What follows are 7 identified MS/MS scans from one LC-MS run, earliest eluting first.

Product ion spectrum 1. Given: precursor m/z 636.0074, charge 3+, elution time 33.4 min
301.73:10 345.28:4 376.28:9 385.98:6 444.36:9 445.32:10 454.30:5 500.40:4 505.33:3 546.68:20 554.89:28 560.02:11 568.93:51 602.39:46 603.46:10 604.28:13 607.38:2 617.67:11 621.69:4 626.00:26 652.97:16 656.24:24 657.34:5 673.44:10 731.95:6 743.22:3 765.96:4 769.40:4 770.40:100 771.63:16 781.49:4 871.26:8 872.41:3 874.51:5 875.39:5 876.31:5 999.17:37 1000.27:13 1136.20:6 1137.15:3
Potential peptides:
1. (tmt)-DVPDSQQHPAPEK(tmt) (confidence 99%)
Mods: a TMT 6/10/11-plex tag on the N-terminus and a TMT 6/10/11-plex tag on K13
Elemental formula: C77[13C]8H134N20[15N]2O27
Calculated monoisotopic mass: 1904.9998 Da
Protein match: Bromodomain-containing protein 4 (BRD4, O60885)
Fragment assignments: y_1 376.28, y_2 505.33, y_3 602.39, y_3²⁺ 301.73, y_4 673.44, y_5 770.40, y_6²⁺ 454.30, y_9²⁺ 626.00, y_11²⁺ 731.95, y_12²⁺ 781.49, b_1 345.28, b_2 444.36, b_4 656.24, b_5 743.22, b_6 871.26, b_7 999.17, b_7²⁺ 500.40, b_8²⁺ 568.93, b_9²⁺ 617.67, b_10²⁺ 652.97, b_12²⁺ 765.96, y_6-H2O²⁺ 445.32, y_3 isotope 603.46, b_4 isotope 657.34, b_6 isotope 872.41, b_7 isotope 1000.27

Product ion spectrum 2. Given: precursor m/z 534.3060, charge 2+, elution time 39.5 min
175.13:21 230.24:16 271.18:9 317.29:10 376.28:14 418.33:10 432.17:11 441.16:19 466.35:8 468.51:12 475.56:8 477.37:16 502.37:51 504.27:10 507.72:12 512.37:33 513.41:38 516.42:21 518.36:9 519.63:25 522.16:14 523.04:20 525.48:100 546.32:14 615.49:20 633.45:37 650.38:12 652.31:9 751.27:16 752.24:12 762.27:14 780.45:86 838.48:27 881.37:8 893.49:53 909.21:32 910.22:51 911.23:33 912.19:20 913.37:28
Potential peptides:
1. (tmt)-STGASFIR (confidence 99%)
Mods: a TMT 6/10/11-plex tag on the N-terminus
Elemental formula: C44[13C]4H79N12[15N]O14
Calculated monoisotopic mass: 1066.5974 Da
Protein match: Unconventional myosin-VI (MYO6, Q9UM54)
Fragment assignments: y_1 175.13, y_6 650.38, y_7 751.27, y_7²⁺ 376.28, b_1 317.29, b_2 418.33, b_4 546.32, b_5 633.45, b_6 780.45, b_7 893.49, y_2-NH3 271.18, y_4-H2O 504.27, a_4 518.36, parent-H2O²⁺ 525.48

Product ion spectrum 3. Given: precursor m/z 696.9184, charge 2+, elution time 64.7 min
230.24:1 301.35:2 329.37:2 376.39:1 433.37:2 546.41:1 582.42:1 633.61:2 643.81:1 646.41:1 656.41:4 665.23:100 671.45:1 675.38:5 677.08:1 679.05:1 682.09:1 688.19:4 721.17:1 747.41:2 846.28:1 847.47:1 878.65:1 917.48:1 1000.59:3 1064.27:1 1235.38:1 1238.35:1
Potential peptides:
1. (tmt)-VM(ox)AVNSIGK(tmt) (confidence 90%)
Mods: a TMT 6/10/11-plex tag on the N-terminus, oxidation on M2 and a TMT 6/10/11-plex tag on K9
Elemental formula: C55[13C]8H111N13[15N]2O17S
Calculated monoisotopic mass: 1391.8212 Da
Protein match: Neuronal cell adhesion molecule (NRCAM, Q92823)
Fragment assignments: y_2 433.37, y_3 546.41, y_5 747.41, b_4 646.41, b_8-NH3 1000.59, parent-H2O²⁺ 688.19

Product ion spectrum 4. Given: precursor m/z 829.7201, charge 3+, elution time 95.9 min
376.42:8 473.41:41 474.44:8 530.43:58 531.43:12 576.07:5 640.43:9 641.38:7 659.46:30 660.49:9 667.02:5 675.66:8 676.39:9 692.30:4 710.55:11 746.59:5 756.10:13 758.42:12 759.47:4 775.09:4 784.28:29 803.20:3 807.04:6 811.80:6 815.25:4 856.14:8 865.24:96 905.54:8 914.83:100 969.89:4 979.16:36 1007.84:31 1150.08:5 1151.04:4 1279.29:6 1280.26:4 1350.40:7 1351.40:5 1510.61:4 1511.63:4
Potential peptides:
1. (tmt)-SFDAYYC(cam)SGAC(cam)QFPMPK(tmt) (confidence 90%)
Mods: a TMT 6/10/11-plex tag on the N-terminus, carbamidomethylation on C7, carbamidomethylation on C11 and a TMT 6/10/11-plex tag on K17
Elemental formula: C106[13C]8H165N23[15N]2O31S3
Calculated monoisotopic mass: 2486.1475 Da
Protein match: Bone morphogenetic protein 3 (BMP3, P12645)
Fragment assignments: y_1 376.42, y_2 473.41, b_9²⁺ 640.43, b_15²⁺ 1007.84, y_10²⁺ or b_10²⁺ 676.39, b_11²⁺ or y_11²⁺ 756.10, y_2 isotope 474.44

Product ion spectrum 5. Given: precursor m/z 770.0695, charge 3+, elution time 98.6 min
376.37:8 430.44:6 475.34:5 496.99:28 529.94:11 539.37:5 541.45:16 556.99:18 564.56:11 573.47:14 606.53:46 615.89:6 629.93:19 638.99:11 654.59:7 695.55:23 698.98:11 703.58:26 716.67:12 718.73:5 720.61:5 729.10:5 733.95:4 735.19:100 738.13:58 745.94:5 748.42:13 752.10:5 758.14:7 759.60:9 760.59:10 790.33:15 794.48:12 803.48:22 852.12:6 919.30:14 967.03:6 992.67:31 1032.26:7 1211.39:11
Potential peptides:
1. (tmt)-LSYEHAQSMIESPTEK(tmt) (confidence 99%)
Mods: a TMT 6/10/11-plex tag on the N-terminus and a TMT 6/10/11-plex tag on K16
Elemental formula: C95[13C]8H164N22[15N]2O33S
Calculated monoisotopic mass: 2307.1822 Da
Protein match: DIS3-like exonuclease 2 (DIS3L2, Q8IYB7)
Fragment assignments: y_1 376.37, y_3 606.53, y_4 703.58, y_5 790.33, b_9²⁺ 638.99, b_10²⁺ 695.55, b_12²⁺ 803.48, b_13²⁺ 852.12, b_15²⁺ 967.03, y_11-H2O²⁺ 716.67, b_8-H2O²⁺ 564.56, b_9-H2O²⁺ 629.93, b_7²⁺ or y_12³⁺ 529.94, b_8²⁺ or y_8-H2O²⁺ 573.47

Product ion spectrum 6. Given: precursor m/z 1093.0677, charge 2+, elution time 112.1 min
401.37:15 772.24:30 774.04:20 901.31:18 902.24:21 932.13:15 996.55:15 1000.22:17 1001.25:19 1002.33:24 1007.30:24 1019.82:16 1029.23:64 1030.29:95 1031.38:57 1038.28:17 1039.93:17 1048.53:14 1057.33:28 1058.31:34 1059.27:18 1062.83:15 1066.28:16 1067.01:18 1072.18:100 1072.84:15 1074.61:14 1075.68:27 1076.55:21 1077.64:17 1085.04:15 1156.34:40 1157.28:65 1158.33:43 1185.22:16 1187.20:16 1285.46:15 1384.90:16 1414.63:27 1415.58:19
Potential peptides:
1. (tmt)-AVQEDEVGVPGSNSADLLR (confidence 90%)
Mods: a TMT 6/10/11-plex tag on the N-terminus
Elemental formula: C89[13C]4H154N25[15N]O34
Calculated monoisotopic mass: 2184.1225 Da
Protein match: NBAS subunit of NRZ tethering complex (NBAS, A2RRP1)
Fragment assignments: y_9 932.13, y_10 1029.23, y_12 1185.22, b_5 772.24, b_6 901.31, b_7 1000.22, b_8 1057.33, b_9 1156.34

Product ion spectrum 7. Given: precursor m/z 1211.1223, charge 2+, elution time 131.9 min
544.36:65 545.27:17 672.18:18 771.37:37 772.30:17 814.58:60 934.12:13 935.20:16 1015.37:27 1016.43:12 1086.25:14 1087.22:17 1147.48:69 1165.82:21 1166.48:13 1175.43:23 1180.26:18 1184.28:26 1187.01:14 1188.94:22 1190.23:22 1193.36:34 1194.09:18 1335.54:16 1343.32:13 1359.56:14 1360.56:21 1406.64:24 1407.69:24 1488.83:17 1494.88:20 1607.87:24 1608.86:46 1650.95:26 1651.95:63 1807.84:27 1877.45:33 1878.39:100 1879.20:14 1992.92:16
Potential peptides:
1. (tmt)-AQDAGVYQC(cam)LASNPVGTVVSR (confidence 90%)
Mods: a TMT 6/10/11-plex tag on the N-terminus and carbamidomethylation on C9
Elemental formula: C100[13C]4H170N29[15N]O34S
Calculated monoisotopic mass: 2420.2321 Da
Protein match: Contactin-2 (CNTN2, Q02246)
Fragment assignments: y_8 814.58, y_10 1015.37, y_13 1359.56, y_15 1650.95, y_18 1878.39, y_19 1992.92, b_3 544.36, b_6 771.37, b_10 1335.54, b_11 1406.64, b_13 1607.87, b_3 isotope 545.27, b_6 isotope 772.30, y_10 isotope 1016.43, b_11 isotope 1407.69, y_18 isotope 1879.20

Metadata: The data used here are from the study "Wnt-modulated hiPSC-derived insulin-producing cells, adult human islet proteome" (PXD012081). The sample under study is from Homo sapiens. Experimental condition: run type: fraction series; material: hiPSC-derived pancreatic endocrine cells and adult pancreatic islets (mixed in TMT pool); extract: basic pH reversed-phase peptide fraction. Cleaved with trypsin. Which instrument and fragmentation? Orbitrap Fusion and CID. Fragment masses are of low resolution, good to about 0.5 m/z.